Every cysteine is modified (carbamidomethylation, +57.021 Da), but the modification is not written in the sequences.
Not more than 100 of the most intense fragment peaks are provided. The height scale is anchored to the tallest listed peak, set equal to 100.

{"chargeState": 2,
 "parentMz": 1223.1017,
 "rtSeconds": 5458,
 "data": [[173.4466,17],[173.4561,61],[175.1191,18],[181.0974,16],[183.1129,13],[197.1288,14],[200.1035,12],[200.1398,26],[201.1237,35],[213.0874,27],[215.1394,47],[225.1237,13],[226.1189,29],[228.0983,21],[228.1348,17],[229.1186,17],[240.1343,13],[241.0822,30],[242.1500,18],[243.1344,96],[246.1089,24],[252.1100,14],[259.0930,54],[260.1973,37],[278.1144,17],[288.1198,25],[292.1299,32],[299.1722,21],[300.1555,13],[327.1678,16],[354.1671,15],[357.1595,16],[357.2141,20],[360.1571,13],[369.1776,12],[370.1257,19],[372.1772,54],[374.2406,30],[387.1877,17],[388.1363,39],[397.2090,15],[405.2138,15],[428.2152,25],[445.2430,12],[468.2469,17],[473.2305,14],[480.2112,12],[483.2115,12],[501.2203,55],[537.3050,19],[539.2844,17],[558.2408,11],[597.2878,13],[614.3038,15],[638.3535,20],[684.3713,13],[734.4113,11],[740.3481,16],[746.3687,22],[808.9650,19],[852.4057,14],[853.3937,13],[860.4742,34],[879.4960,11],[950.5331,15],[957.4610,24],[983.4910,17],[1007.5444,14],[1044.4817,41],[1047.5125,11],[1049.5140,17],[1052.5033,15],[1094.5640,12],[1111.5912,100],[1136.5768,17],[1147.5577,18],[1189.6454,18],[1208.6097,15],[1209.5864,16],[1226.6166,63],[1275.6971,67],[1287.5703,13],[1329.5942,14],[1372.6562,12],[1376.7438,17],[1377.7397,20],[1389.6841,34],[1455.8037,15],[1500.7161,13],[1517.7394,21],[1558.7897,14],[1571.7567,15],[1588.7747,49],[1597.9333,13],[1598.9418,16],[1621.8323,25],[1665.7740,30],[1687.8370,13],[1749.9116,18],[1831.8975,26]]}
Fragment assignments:
260.1973	y2 +IK
374.2406	y3 +N
537.3050	y4 +Y
684.3713	y5 +F
1111.5912	y9
1226.6166	y10 +N[+0.9840]
1389.6841	y11 +Y
1517.7394	y12 +Q
1588.7747	y13 +A
1687.8370	y14 +V
1831.8975	y16 +GS
243.1344	b2 +IE
372.1772	b3 +E
501.2203	b4 +E
614.3038	b5 +L
357.2141	y3-17
1094.5640	y9-17
1208.6097	y10-18
1209.5864	y10-17
1372.6562	y11-17
1500.7161	y12-17
1571.7567	y13-17
225.1237	b2-18
354.1671	b3-18
483.2115	b4-18
740.3481	b7-18
215.1394	a2
299.1722	int(VAQ)
300.1555	int(ELG)
370.1257	int(EEE-18)
387.1877	int(ELGS)
388.1363	int(EEE)
Call: IEEELGSVAQYN[+0.9840]GRDVFYNIK (very strong)
Mods: deamidation on N12
Precursor error: +1.2 ppm
Bonds covered: 14 of 20
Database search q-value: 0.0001
From protein: Enolase (eno, Q8RI55)
Residues: 413-433
Order not fixed by the main ion series: I1-E2, G6-S7, G13-V16, I20-K21

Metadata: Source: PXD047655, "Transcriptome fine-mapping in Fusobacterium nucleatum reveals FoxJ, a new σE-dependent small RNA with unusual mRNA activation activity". The sample was sourced from Fusobacterium nucleatum subsp. nucleatum ATCC 23726. Sample details: strain: ATCC 23726; material: cells; genome: NZ_CP028109.1. Protein digestion was performed with trypsin. Note that the data were acquired on Orbitrap Fusion with HCD fragmentation.